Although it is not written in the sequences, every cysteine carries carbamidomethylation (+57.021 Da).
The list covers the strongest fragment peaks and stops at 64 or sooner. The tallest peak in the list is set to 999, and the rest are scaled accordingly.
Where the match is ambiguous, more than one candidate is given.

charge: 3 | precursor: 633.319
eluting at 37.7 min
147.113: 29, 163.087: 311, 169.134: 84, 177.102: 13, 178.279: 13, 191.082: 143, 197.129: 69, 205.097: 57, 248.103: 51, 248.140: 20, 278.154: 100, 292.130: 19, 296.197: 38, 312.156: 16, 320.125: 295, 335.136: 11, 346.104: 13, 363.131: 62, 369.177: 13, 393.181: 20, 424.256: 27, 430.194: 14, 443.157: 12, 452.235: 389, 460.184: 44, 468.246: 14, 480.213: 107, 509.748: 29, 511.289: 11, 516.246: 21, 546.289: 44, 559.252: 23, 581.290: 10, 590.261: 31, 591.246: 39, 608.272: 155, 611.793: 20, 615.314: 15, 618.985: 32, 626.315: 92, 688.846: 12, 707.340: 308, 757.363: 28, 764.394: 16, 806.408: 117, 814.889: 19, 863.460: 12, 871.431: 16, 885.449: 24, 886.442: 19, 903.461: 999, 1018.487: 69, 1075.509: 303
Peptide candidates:
* [+43.0058]-ILDHLEVSCNKPSTNK 35%
* anything else 65%
Measured neutral mass: 1896.935 Da
Annotated peaks: y1 +K (147.113); y5 (546.289); y12(2+) (688.846); y14(2+) +DH (814.889); y15(2+) +L (871.431); y15(3+) (581.290); b6 (764.394); b7 +V (863.460)

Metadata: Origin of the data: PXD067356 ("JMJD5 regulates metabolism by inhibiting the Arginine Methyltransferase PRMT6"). Organisms in this study: Homo sapiens and Mus musculus. Recorded for this sample: genotype: JMJD5 catalytically dead mutant. Digestion: trypsin. For these measurements the instrument was Orbitrap Fusion Lumos and fragmentation was done by HCD.